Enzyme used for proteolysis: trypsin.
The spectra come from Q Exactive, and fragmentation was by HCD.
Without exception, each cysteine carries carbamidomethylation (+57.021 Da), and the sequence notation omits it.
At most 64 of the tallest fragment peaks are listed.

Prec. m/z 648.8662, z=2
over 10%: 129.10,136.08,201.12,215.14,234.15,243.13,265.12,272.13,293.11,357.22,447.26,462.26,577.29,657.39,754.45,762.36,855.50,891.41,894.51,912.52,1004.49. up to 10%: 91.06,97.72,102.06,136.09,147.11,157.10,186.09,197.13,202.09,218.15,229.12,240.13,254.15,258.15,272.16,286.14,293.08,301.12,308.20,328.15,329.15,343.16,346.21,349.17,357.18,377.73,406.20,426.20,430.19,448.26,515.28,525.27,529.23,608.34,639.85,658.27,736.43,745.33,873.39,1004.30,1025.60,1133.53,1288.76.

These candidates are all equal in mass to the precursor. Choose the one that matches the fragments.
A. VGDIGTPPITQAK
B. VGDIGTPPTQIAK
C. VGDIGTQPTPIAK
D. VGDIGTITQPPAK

A, i.e. VGDIGTPPITQAK.

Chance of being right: 99%
Peak identities:
mz,ion
129.10,a2
147.11,y1
157.10,b2
201.12,y2-NH3
218.15,y2
272.13,b3
286.14,GDI internal
308.20,PPI internal
343.16,GDIG internal
346.21,y3
377.73,y7++
447.26,y4
525.27,b6-H2O
608.34,PPITQA internal
639.85,prec-H2O++
657.39,y6
736.43,y7-H2O
754.45,y7
855.50,y8
894.51,y9-H2O
912.52,y9
1025.60,y10